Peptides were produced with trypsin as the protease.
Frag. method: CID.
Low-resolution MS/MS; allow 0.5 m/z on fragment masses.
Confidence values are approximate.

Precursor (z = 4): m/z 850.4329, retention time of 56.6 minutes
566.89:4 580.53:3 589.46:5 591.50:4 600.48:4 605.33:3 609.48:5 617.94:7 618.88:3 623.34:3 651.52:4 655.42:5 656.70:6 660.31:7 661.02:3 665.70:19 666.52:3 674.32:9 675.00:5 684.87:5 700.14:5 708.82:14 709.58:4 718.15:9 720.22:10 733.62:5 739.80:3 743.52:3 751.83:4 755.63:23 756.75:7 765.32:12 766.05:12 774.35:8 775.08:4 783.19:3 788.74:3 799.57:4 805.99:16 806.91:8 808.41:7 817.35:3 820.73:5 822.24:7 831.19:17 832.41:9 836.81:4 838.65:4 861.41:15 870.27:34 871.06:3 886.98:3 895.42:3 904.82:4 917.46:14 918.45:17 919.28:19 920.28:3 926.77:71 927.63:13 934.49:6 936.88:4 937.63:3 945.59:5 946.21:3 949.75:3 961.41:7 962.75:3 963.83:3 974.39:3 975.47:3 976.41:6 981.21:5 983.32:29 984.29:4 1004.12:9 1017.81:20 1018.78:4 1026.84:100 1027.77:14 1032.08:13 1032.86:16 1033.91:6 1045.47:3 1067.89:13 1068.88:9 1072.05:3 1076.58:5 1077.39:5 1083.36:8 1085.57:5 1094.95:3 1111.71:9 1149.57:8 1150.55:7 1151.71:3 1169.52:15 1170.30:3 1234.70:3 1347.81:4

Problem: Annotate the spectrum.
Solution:
ion	m/z
y5	600.48
b6	605.33
b13(2+)	674.32
b14(2+)	718.15
y13(2+) or y6-17	720.22
y14(2+)	755.63
y15(2+)	805.99
b16(2+)	831.19
y16(2+)	870.27
b9-17 or y17-18(2+)	917.46
y17(2+)	926.77
b9	934.49
y18(2+)	983.32
y19(2+)	1026.84
y21(2+)	1111.71
y22(2+)	1169.52

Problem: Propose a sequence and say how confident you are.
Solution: GLEM(ox)ASKNSQDGISLIQTAEGALTETHAILQR
Match confidence: confident

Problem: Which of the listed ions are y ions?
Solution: y5, y14, y15, y16, y17, y18, y19, y21 and y22.

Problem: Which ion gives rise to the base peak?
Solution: m/z 1026.84 represents y19(2+), namely the last 19 residues (SLIQTAEGALTETHAILQR), charge 2+.